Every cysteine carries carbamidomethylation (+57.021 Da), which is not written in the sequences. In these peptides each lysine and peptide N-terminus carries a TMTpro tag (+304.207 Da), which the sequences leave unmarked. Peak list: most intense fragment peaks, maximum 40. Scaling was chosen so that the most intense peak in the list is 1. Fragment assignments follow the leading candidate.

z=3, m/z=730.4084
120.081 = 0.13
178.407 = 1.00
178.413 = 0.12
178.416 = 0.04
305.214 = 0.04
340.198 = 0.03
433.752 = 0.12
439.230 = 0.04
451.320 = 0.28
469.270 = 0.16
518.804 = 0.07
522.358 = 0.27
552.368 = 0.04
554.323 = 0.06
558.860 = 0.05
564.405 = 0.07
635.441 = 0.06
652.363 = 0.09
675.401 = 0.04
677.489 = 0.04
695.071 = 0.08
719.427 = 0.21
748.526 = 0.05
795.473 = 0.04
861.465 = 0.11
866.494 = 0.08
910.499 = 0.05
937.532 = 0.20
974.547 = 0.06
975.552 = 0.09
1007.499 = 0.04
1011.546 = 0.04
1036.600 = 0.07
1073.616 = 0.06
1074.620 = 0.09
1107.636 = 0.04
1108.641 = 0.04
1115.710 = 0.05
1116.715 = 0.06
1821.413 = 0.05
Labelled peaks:
imm F: 120.08
whole tag: 305.21
y1+: 451.32
y2+: 522.36
y3+: 635.44
b4+: 719.43
y4+: 795.47
b5+: 866.49
y5+: 910.50
b6+: 937.53
y6+: 1011.55
b7+: 1036.60
b8+: 1107.64
b8+ isotope: 1108.64
Best match: VSVEFAVAATDCIAK (firm)
Chemical formula: C85[13C]14H163N19[15N]4O29S
Theoretical neutral mass: 2188.2059 Da
Precursor mass error: -1.1 ppm
Explained intensity: 36%
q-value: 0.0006
From protein: Alpha-2-HS-glycoprotein (AHSG, P12763)
Residues: 197-211
Organism: Bos taurus
Precursor neutral mass: 2188.203 Da
Order not fixed by the main ion series: V1-E4

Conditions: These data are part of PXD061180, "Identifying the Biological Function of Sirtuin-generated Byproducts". Sample species: Homo sapiens. The sample: strain: HCT116; material: cell lysate; extract: soluble fraction after 48-58 °C heat gradient; multiplexed treatments: water control, O-acetyl-ADP-ribose, ADP-ribose, nicotinamide, NAD, AMP (1 mM each). Enzymatic digestion was performed using trypsin. Precursors were fragmented using HCD; instrument: Orbitrap Fusion Lumos.